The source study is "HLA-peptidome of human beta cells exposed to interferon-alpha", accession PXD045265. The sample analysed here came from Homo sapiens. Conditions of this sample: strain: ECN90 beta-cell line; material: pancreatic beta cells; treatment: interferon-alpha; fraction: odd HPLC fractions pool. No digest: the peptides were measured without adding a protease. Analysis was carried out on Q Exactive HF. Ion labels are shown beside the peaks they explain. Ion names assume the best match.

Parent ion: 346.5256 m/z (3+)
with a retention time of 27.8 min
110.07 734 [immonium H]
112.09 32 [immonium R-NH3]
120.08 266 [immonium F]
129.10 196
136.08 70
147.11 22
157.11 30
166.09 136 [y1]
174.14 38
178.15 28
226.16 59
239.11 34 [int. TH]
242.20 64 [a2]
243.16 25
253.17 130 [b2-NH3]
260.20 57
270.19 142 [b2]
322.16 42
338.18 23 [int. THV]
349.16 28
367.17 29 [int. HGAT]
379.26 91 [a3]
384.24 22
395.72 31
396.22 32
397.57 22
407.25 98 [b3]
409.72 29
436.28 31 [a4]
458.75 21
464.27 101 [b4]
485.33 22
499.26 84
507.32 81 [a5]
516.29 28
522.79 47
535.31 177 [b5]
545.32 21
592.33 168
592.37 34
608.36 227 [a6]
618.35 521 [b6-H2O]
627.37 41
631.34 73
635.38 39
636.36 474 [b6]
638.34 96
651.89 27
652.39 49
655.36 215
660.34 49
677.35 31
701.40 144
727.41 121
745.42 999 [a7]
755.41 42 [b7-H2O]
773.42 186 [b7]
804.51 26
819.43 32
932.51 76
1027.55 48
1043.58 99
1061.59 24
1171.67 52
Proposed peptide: IRHGATHVF (confidence 0.99)
Theoretical neutral mass: 1036.5566 Da | Mass error: -1.6 ppm | Share of listed intensity explained: 66% | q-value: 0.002